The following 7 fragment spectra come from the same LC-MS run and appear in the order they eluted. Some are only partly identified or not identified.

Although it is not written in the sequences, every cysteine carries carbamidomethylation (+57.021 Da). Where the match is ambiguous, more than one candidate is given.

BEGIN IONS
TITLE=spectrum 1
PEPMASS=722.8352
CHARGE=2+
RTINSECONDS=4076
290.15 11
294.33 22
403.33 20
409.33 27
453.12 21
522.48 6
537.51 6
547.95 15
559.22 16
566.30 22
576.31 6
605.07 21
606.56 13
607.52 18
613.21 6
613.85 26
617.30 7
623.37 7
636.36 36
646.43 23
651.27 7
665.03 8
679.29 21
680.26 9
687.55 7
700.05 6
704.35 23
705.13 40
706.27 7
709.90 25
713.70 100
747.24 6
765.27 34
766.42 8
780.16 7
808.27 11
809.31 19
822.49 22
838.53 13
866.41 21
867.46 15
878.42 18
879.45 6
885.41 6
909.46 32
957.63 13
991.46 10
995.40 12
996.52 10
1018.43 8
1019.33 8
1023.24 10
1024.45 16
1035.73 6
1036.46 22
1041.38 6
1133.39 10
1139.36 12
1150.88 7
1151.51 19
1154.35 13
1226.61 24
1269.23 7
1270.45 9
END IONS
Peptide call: AFSDDSGENIDLR[+6.0201], 99%
Fragment matches:
294.33,y2
409.33,y3
522.48,y4
613.85,y11(2+)
623.37,b6
636.36,y5
687.55,y12(2+)
713.70,p-H2O(2+)
765.27,y6
766.42,y6 iso1
809.31,b8
822.49,y7
909.46,y8
1018.43,b10-H2O
1024.45,y9
1036.46,b10
1133.39,b11-H2O
1151.51,b11
1226.61,y11

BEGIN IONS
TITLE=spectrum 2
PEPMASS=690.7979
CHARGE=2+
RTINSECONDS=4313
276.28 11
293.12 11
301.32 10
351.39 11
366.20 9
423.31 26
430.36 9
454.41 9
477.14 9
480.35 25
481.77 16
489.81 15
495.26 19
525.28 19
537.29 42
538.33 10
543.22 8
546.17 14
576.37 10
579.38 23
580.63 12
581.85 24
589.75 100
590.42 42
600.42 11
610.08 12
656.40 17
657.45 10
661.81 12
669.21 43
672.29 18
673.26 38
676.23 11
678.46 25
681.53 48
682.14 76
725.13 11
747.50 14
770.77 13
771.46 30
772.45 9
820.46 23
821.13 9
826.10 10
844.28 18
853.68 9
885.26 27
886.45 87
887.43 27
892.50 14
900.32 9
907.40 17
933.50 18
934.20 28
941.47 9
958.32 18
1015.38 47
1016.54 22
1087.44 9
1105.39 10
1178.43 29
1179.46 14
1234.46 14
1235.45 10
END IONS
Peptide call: SDYEDDLNFEK[+6.0201], 99%
Fragment matches:
366.20,b3
477.14,b4-H2O
495.26,b4
525.28,y4-H2O
543.22,y4
589.75,y9(2+)
610.08,b5
656.40,y5
682.14,p-H2O(2+)
725.13,b6
771.46,y6
772.45,y6 iso1
820.46,b7-H2O
886.45,y7
887.43,y7 iso1
1015.38,y8
1016.54,y8 iso1
1178.43,y9
1179.46,y9 iso1

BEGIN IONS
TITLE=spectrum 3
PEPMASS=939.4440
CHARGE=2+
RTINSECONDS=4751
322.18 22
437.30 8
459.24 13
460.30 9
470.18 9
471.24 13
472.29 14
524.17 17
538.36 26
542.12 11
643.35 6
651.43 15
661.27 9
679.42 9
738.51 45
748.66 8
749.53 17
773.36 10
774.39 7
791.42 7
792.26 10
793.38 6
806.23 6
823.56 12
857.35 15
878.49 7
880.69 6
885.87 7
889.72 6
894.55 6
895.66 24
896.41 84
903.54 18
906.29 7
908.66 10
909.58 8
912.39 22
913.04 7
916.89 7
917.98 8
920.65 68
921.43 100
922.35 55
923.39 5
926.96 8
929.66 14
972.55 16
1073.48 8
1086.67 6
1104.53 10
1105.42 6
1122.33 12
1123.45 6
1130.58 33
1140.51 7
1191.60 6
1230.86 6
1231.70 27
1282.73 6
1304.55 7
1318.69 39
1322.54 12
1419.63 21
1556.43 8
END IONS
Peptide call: ENNTTSTGTDLSITDFR[+6.0201], 90%
Fragment matches:
459.24,b4
542.12,b5-H2O
878.49,a9
906.29,b9
972.55,y8
1073.48,y9
1130.58,y10
1231.70,y11
1318.69,y12
1419.63,y13

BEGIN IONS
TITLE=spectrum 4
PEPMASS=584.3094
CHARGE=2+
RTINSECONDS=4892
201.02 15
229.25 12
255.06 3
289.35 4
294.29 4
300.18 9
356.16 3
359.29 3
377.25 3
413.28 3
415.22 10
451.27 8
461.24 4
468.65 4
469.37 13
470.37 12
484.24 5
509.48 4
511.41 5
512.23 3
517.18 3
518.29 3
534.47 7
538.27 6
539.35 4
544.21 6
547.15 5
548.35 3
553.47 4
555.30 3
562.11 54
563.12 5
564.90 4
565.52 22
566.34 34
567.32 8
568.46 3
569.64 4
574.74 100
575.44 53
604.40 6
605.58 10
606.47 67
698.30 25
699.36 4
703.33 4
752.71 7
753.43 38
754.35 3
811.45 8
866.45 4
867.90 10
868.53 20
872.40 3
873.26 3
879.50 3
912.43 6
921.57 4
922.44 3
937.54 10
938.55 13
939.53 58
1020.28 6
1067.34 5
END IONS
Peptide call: DIADFPTLNR[+6.0201], 99%
Fragment matches:
201.02,a2
229.25,b2
300.18,b3
377.25,y6(2+)
415.22,b4
509.48,y4
544.21,b5-H2O
562.11,b5
563.12,b5 iso1
575.44,p-H2O(2+)
606.47,y5
753.43,y6
754.35,y6 iso1
868.53,y7
921.57,y8-H2O
939.53,y8

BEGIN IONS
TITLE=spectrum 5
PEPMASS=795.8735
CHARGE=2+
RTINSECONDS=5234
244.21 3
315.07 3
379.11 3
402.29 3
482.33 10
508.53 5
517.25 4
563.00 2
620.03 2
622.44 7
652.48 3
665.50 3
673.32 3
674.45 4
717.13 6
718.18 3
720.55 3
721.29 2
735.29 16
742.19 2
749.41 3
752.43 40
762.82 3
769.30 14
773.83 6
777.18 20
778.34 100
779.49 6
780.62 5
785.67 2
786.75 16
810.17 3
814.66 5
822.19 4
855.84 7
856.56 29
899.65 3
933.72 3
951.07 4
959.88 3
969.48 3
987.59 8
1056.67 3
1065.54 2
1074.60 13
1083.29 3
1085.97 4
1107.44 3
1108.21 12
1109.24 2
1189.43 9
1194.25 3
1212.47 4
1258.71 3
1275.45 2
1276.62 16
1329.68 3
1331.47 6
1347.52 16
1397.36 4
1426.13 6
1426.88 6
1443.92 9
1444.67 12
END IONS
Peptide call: DQASDSMSFNELIK[+6.0201], 99%
Fragment matches:
244.21,b2
315.07,b3
402.29,b4
517.25,b5
622.44,y5
674.45,y12(2+)
735.29,b7
752.43,y6-NH3
769.30,y6
786.75,p-H2O(2+)
822.19,b8
856.56,y7
987.59,y8
1056.67,y9-H2O
1065.54,b10-H2O
1074.60,y9
1083.29,b10
1189.43,y10
1212.47,b11
1258.71,y11-H2O
1276.62,y11
1329.68,y12-H2O
1347.52,y12

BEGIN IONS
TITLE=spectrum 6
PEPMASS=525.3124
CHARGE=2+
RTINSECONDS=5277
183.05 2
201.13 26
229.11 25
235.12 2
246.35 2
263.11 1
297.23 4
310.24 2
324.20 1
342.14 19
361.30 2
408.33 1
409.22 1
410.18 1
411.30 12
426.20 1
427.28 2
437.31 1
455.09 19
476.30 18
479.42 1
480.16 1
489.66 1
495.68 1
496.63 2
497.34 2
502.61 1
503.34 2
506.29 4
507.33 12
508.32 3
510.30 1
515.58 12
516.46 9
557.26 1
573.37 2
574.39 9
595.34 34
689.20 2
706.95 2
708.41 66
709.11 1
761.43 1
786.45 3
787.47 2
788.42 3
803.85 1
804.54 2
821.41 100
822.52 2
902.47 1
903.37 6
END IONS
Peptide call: DIIILDDVK[+6.0201], 60%
Fragment matches:
201.13,a2
229.11,b2
342.14,b3
411.30,y7(2+)
595.34,y5
708.41,y6
804.54,y7-NH3
821.41,y7
822.52,y7 iso1

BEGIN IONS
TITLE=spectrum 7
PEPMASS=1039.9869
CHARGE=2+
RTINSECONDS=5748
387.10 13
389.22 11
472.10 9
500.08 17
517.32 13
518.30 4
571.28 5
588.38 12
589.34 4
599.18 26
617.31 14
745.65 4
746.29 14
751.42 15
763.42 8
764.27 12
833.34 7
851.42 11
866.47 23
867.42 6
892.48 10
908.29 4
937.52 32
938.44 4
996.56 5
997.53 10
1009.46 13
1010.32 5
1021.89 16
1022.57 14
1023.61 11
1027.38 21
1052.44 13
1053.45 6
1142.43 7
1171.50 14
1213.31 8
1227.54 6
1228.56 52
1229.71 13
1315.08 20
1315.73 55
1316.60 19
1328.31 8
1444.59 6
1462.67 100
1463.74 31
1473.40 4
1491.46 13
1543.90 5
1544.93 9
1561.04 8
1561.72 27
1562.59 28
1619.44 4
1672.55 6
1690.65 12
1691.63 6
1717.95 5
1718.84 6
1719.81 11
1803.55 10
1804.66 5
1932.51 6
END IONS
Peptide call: ECDIVFSGLDADYAGAIEK[+6.0201], 90%
Fragment matches:
387.10,b3-H2O
472.10,y9(2+)
500.08,b4-H2O
599.18,b5-H2O
617.31,b5
746.29,b6-H2O
764.27,b6
833.34,b7-H2O
851.42,b7
908.29,b8
1171.50,y11
1228.56,y12
1229.71,y12 iso1
1315.73,y13
1316.60,y13 iso1
1444.59,y14-H2O
1462.67,y14
1463.74,y14 iso1
1543.90,y15-H2O
1561.72,y15
1562.59,y15 iso1

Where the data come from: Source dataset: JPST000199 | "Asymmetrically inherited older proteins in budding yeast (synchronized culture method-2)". Taxonomy: Saccharomyces cerevisiae. The study seeks yeast proteins whose older copies are preferentially retained by mother cells at division, which may contribute to replicative aging. Virgin G1 cells were grown through one synchronized cycle while newly synthesized proteins were labelled with stable-isotope amino acids; mother and daughter cells were then separated and their proteomes analysed in three datasets, each fractionated. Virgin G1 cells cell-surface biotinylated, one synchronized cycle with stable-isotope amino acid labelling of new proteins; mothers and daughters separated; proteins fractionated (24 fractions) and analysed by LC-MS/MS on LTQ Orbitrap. Sample details: run type: fraction series; material: daughter cells; time: one synchronized cell cycle from virgin G1 cells; fraction: 1. The sample was digested using trypsin. The instrument in this experiment was LTQ Orbitrap. MS2 resolution: low (0.5 m/z tolerance).